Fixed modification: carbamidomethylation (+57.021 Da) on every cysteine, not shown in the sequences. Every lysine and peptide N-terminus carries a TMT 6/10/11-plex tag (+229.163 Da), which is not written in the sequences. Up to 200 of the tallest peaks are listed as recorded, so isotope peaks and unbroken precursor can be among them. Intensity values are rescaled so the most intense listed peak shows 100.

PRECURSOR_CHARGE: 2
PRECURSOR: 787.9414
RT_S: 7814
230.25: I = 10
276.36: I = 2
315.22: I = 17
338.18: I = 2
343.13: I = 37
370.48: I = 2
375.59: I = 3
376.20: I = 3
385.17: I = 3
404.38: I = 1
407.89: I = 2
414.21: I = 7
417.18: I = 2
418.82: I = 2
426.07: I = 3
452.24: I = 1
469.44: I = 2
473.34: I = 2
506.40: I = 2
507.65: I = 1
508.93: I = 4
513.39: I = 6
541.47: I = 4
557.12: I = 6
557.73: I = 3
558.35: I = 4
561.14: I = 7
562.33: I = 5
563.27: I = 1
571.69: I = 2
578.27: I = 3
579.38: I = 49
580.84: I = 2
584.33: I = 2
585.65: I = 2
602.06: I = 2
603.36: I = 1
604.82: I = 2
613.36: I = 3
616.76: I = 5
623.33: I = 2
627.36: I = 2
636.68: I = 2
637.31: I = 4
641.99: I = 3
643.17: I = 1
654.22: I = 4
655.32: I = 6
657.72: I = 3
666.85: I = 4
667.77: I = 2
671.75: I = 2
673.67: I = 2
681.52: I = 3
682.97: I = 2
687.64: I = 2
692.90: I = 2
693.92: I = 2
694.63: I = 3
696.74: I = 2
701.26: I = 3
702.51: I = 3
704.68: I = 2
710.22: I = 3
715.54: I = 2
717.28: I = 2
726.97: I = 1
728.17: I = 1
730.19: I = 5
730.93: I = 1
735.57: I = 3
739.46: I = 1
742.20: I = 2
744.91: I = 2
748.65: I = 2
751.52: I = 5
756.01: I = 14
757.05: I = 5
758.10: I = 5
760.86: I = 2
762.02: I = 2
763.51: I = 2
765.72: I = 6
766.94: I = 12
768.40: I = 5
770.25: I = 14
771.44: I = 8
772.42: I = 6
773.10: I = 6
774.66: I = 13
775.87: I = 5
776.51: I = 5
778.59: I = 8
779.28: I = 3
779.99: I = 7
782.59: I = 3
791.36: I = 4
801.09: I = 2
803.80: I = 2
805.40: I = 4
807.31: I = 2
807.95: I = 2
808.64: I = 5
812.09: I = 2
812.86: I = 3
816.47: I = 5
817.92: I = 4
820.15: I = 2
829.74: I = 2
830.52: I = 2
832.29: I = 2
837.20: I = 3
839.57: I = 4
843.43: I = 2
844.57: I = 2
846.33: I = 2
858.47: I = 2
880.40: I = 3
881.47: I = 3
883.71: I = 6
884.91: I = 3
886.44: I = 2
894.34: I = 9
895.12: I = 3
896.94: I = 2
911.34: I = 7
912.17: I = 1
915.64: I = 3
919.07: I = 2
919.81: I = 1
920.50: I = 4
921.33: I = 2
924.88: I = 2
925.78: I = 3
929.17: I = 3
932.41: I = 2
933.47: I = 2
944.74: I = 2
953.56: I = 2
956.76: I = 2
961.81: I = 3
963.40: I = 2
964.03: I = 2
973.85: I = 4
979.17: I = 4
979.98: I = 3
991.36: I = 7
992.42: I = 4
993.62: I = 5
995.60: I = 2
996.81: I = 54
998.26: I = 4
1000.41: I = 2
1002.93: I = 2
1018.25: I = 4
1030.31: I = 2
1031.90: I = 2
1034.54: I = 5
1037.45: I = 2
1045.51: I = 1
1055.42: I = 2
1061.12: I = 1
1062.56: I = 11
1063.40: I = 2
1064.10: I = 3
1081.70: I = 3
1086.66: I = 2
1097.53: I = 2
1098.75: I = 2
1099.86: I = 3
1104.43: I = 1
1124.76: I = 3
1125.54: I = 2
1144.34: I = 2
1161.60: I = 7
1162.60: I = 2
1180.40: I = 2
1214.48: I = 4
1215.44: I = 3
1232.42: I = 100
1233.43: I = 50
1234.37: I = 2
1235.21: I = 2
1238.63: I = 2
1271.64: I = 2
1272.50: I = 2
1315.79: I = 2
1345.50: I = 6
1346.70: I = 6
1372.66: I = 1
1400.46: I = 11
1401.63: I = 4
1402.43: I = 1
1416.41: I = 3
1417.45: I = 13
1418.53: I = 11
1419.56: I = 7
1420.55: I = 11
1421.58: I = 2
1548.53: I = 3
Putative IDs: {"LPTNLLDQFER": 0.98}
Matched intensity: 36%; Backbone bonds with an ion: 6 of 10; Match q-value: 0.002; Measured neutral mass: 1573.868 Da; Order taken from the database: P2-N4, L6-D7, Q8-F9
Peak annotations: 315.22 (a1), 343.13 (b1), 561.14 (y4-H2O), 579.38 (y4), 637.31 (b4-H2O), 655.32 (b4), 768.40 (b5), 807.31 (y6), 996.81 (b7), 1214.48 (y10-H2O), 1232.42 (y10), 1233.43 (y10+i), 1271.64 (b9), 1272.50 (b9+i), 1400.46 (b10), 1401.63 (b10+i)

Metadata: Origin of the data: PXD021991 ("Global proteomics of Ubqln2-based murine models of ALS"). The study covers Homo sapiens and Mus musculus. Conditions of this sample: material: hippocampus; tmt channels: Ubqln2 knockout and wild type littermates mixed; method: TMT10-plex SPS-MS3, Orbitrap Fusion; fraction: 2. Cleaved with trypsin. Fragmentation technique: CID. Low-resolution MS/MS; allow 0.5 m/z on fragment masses.